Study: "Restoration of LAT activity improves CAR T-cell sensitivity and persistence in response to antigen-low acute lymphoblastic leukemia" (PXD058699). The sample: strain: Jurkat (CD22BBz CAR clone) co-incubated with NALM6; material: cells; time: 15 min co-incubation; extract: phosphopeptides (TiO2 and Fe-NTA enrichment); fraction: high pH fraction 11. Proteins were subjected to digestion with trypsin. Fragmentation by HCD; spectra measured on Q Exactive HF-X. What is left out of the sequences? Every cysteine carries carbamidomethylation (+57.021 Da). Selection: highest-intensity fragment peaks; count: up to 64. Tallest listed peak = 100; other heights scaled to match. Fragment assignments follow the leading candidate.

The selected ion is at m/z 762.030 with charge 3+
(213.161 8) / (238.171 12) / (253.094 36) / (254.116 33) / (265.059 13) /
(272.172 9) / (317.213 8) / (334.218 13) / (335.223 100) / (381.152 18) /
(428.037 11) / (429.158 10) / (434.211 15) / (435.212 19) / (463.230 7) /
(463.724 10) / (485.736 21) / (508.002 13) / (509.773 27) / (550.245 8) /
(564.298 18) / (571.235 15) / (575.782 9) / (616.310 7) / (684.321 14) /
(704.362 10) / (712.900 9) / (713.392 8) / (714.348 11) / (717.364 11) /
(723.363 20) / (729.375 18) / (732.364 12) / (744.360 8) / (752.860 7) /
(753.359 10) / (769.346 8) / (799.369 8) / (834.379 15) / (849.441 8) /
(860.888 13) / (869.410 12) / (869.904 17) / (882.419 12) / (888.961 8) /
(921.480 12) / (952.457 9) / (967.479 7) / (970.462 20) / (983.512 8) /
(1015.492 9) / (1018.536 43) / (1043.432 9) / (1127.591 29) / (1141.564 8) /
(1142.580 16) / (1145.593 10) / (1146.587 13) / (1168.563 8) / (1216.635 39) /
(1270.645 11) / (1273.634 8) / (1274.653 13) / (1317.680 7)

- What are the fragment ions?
  y2 (238.171), y3 (335.223), y9 (921.480), y10 (1018.536), y10++ (509.773), y12 (1216.635), y13 (1317.680), b2 (265.059), y3-H2O (317.213), b3-H3PO4 (254.116), b7-H3PO4 (732.364), b8-H3PO4 (869.410), b8-H3PO4++ (435.212), b9-H3PO4 (970.462), b9-H3PO4++ (485.736), b11-H3PO4 (1168.563), b16-H3PO4++ (834.379), b17-H3PO4++ (869.904), p-H3PO4+++ (729.375), internal-PSEDAA (571.235)

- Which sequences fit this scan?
  S(ph)PSTTYLHTPTPSEDAAIPSK(+4)
Match probability: 0.90
Alternative assignments: SPS(ph)TTYLHTPTPSEDAAIPSK(+4), probability 0.05
The peaks do not settle the modification site.

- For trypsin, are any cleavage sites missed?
  No missed sites.

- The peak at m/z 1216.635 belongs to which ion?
  m/z 1216.635 is identified as y12, representing the last 12 residues (PTPSEDAAIPSK), charge 1+.